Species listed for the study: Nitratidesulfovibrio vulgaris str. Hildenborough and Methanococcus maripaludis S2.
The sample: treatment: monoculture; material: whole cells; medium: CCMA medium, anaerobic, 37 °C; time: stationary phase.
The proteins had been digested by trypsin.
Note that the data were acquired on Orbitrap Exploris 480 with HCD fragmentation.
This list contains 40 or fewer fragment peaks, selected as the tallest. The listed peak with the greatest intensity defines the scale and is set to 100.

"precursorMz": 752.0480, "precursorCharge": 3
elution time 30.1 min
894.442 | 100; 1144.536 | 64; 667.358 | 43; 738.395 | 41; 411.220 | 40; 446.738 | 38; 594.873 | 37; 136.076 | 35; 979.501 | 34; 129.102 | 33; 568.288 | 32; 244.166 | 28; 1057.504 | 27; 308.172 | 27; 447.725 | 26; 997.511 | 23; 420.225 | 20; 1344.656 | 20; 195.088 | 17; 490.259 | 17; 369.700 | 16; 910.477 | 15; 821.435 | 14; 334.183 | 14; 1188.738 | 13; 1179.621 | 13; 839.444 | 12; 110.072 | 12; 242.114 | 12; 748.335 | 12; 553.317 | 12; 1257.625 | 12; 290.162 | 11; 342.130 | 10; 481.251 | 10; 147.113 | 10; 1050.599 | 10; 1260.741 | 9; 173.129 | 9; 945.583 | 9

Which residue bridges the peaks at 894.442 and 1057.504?
Observed 163.062, residue mass 163.063, matched to tyrosine (Y).

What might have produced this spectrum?
HGIPYVATASISYPEDFMKK
Est. probability: 0.99

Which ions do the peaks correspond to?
{"894.442": "y7", "1144.536": "y9", "667.358": "b6", "738.395": "b7", "411.220": "b8-H2O++", "446.738": "b9-H2O++", "136.076": "Imm-Y", "979.501": "b10-H2O", "129.102": "y1-H2O", "568.288": "b5", "1057.504": "y8", "308.172": "b3", "447.725": "y7++", "997.511": "b10", "420.225": "b8++", "1344.656": "y11", "195.088": "b2", "490.259": "b10-H2O++", "369.700": "b7++", "910.477": "b9", "821.435": "b8-H2O", "334.183": "b6++", "1179.621": "b12-H2O", "839.444": "b8", "110.072": "Imm-H", "748.335": "PEDFMK internal", "553.317": "y4", "1257.625": "y10", "290.162": "b3-H2O", "342.130": "PED internal", "147.113": "y1"}

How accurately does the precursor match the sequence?
The m/z should be 752.0453 in theory, so the error is +3.6 ppm.

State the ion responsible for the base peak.
The ion y7 accounts for m/z 894.442: the last 7 residues (PEDFMKK), charge 1+.